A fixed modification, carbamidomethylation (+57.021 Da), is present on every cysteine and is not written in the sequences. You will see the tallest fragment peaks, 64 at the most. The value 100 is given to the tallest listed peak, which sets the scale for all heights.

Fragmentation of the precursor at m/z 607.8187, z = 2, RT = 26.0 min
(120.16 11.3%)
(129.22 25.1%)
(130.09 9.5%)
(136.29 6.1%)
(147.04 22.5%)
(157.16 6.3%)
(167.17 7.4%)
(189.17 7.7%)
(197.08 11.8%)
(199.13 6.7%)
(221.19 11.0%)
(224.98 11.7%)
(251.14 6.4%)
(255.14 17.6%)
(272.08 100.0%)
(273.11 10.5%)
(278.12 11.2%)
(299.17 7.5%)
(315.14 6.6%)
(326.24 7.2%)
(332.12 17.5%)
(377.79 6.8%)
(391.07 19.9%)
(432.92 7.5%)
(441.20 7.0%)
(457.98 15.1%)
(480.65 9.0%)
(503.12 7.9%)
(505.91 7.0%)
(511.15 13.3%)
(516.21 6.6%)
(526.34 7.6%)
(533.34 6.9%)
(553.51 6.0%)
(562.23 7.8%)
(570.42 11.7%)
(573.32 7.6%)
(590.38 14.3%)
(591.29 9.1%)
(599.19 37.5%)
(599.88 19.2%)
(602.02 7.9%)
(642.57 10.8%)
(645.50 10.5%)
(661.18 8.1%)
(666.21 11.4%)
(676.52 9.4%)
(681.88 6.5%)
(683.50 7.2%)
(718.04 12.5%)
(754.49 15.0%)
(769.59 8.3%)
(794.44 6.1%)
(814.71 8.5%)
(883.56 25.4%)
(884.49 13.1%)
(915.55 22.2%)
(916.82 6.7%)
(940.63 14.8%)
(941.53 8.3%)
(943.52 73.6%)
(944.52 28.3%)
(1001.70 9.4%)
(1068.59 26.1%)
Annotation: 157.16 y1-H2O; 197.08 b2-NH3; 255.14 y2-NH3; 272.08 y2; 315.14 a3; 326.24 b3-NH3; 573.32 b5; 599.19 precursor-H2O++; 642.57 y5; 683.50 b6-H2O; 943.52 b8; 944.52 b8 M+1; 1001.70 y8
Rank 1: GREVMQIEPR - 90%
Molecular formula: C50H87N17O16S
Precursor mass error: -0.7 ppm
Matched intensity: 36%
Cleavages seen: 3 of 9
Neutral mass: 1213.623 Da

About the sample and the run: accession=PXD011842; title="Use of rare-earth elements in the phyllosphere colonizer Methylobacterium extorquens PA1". The sample analysed here came from Methylorubrum extorquens PA1. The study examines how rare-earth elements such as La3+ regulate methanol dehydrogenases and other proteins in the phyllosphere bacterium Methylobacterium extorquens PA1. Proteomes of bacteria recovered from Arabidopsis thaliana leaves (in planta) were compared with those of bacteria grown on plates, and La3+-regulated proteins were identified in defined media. Sample details: strain: PA1; material: bacterial cells; setting: in planta (Arabidopsis thaliana phyllosphere). Protein cleavage by trypsin. Peptides were fragmented with HCD and the spectra were recorded on Orbitrap Fusion. Expect fragment mass errors of up to 0.5 m/z.